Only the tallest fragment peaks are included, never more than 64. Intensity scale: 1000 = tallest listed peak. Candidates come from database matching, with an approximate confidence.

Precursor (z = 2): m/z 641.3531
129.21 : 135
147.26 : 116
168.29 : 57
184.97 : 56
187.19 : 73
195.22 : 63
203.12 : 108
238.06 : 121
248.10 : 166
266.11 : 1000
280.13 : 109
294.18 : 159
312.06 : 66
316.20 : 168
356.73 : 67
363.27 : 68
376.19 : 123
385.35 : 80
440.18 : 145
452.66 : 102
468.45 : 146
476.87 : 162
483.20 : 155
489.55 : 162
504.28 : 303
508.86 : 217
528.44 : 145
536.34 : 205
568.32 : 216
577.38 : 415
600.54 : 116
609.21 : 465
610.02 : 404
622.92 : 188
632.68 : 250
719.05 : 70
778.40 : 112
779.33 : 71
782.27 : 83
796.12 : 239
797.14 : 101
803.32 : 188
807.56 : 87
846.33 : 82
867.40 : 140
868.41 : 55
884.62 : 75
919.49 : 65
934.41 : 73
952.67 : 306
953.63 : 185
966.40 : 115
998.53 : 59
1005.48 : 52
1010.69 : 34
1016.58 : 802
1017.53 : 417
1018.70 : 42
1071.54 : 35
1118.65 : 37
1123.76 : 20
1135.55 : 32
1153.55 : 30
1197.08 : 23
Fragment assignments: 147.26 y1 +K, 294.18 y2 +M[+15.9949], 504.28 y4 +PI, 919.49 y8, 1016.58 y9 +P, 508.86 y9++, 1153.55 y10 +H, 577.38 y10++, 129.21 b2 +AG, 266.11 b3 +H, 363.27 b4 +P, 778.40 b8, 1135.55 b11 +PIM[+15.9949], 998.53 y9-H2O, 248.10 b3-H2O, 1118.65 b11-NH3, 238.06 a3, 568.32 b11++ or y10-H2O++, 632.68 precursor-H2O++, 779.33 b8 iso1, 1017.53 y9 iso1
Top candidate: AGHPSSLKPIM[+15.9949]K
Confidence: confident, 99%
PTMs: oxidation on M11
Elemental formula: C56H96N16O16S
Precursor mass error: +0.4 ppm
Intensity explained: 47%
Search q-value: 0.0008
Cleavage: one end was not made by the enzyme
Order not shown by the fragments: A1-G2, S5-K8, P9-I10

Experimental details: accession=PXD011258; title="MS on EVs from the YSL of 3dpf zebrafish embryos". The material is from Danio rerio. The sample: material: extracellular vesicles. The digestion used trypsin. The fragmentation method was HCD, and the measurements were made on LTQ Orbitrap. MS2 resolution: low (0.5 m/z tolerance).